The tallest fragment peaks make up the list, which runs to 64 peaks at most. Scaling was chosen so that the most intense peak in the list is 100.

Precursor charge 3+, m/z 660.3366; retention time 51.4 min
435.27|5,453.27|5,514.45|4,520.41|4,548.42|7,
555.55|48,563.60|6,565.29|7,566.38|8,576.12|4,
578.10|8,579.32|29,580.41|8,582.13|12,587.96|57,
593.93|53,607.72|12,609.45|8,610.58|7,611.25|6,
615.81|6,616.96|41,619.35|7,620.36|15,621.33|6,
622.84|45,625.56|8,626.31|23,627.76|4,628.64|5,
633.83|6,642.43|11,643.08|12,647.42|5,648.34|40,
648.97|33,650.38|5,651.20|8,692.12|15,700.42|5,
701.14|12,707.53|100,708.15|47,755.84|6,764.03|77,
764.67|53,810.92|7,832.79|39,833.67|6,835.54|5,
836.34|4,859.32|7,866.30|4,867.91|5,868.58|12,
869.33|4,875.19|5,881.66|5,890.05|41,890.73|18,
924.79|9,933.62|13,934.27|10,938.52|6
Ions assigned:
579.32	y4
620.36	y9++
707.53	y11++
764.03	y12++
832.79	y13++
555.55	y13+++
890.05	y14++
593.93	y14+++
933.62	y15++
622.84	y15+++
453.27	b4
566.38	b5
701.14	b12++
692.12	b12-H2O++
580.41	y4 iso1
Putative IDs:
1. LSN(+0.98)HISSLFREDQIYR (prob. 0.95)
Modified residues: deamidation on N3; Monoisotopic mass: 1977.9908 Da; Bonds covered: 7 of 15; From protein: Glucose-6-phosphate 1-dehydrogenase (G6PD, P11413); Location: 183-198; Stretches of unproven order: L8-D12, Q13-R16

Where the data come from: Sample source (organism): Homo sapiens. The sample: genotype: G6PD site-specific acetyl-lysine K403; extract: in-gel trypsin digest of G6PD band. Peptides were produced with trypsin as the protease. MS/MS on LTQ Orbitrap, fragmentation by CID. Expect fragment mass errors of up to 0.5 m/z.